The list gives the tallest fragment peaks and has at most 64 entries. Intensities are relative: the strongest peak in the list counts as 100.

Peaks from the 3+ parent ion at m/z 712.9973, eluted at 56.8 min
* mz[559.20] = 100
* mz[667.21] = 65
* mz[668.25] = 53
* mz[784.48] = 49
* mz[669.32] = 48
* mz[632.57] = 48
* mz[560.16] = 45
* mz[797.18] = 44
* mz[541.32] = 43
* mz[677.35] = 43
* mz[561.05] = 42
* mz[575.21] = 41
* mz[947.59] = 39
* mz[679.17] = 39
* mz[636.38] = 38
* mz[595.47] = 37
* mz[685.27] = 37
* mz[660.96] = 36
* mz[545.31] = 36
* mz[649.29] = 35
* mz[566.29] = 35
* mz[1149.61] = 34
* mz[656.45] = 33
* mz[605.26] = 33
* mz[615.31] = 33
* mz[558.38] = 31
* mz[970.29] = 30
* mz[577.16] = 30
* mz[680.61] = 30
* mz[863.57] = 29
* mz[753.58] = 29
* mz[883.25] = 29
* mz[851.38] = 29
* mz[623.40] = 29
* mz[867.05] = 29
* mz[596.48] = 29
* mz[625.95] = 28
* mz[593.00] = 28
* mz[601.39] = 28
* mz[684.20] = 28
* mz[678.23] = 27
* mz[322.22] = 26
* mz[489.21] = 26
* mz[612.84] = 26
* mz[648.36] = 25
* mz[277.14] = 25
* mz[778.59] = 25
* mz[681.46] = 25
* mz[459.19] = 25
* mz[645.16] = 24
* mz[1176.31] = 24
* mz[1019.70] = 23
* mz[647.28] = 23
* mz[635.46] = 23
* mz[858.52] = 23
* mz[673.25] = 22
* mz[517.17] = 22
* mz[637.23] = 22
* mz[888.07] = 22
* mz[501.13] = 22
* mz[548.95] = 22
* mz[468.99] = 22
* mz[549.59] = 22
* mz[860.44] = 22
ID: NNTSNDPFTDNDGLSSLVAR
Estimated confidence: 0.60
Observed mass: 2135.970 Da
Fragment matches:
632.57 → y6
797.18 → b15^2+
545.31 → y5
753.58 → b14^2+
888.07 → b17-H2O^2+

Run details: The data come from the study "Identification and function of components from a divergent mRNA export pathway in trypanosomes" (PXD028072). The specimen is from Trypanosoma cruzi Dm28c. The peptides result from digestion with trypsin. Spectra were acquired on LTQ Orbitrap XL ETD. Fragment tolerance: 0.5 m/z.